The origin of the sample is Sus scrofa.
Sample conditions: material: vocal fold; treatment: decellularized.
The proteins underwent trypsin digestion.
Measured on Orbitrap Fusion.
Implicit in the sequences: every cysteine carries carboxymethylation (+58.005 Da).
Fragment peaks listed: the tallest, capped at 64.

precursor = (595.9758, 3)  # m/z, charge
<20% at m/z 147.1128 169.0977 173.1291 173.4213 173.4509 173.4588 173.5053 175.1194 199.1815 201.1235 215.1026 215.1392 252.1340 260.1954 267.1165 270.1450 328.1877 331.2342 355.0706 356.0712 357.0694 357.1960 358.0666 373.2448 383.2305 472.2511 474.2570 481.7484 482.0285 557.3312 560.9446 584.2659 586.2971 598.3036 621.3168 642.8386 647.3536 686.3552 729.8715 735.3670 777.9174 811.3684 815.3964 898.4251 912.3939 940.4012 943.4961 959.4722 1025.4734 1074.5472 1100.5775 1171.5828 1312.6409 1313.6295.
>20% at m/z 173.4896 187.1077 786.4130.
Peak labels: y1 +K at 147.11, y2 +I at 260.20, y3 +A at 331.23, y5 +PE at 557.33, y7 +PC at 815.40, y8 +K at 943.50, y8(2+) at 472.25, y10 +PM at 1171.58, y10(2+) at 586.30, y11(2+) +L at 642.84, y12(2+) +S at 686.36, y13(2+) +S at 729.87, y14(2+) +L at 786.41, b2 +DV at 215.10, b3 +L at 328.19, a2 at 187.11, int(LS-CO) at 173.13, int(LS) at 201.12, int(PMK) at 357.20
Plausible peptides: {"DVLSSLPMKPCPEAIK": "secure"}
Precursor mass error: +0.2 ppm | Share of listed intensity explained: 46% | Bond coverage: 11 of 15 | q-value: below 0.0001 | Precursor neutral mass: 1784.906 Da